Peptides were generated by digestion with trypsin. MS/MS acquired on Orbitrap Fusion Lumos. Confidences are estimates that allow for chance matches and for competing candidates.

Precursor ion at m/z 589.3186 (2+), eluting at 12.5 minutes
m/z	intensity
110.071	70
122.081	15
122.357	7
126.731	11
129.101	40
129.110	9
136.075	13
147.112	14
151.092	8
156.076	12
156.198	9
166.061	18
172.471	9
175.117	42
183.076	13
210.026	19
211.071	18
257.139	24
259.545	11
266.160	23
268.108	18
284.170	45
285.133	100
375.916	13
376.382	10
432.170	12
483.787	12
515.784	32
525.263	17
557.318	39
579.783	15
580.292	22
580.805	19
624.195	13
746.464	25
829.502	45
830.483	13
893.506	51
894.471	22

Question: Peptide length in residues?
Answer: 9 amino acid residues.

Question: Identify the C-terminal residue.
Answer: K, lysine.

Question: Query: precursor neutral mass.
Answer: Mass (neutral) 1176.623 Da, computed as (m/z − 1.00728) × 2.

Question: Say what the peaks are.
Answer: 147.112 is y(1), 284.170 is y(2), 746.464 is y(6), 893.506 is y(7), 515.784 is y(8)^2, 285.133 is b(2), 432.170 is b(3), 894.471 is b(7), 129.101 is y(1)-H2O, 266.160 is y(2)-H2O, 829.502 is y(7)-CH4SO, 483.787 is y(8)-CH4SO^2, 257.139 is a(2), 557.318 is parent-CH4SO^2, 580.805 is parent-NH3^2, 110.071 is Imm-H

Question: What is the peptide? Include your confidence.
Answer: FHM(+15.99)IVIHHK
Posterior probability: 99%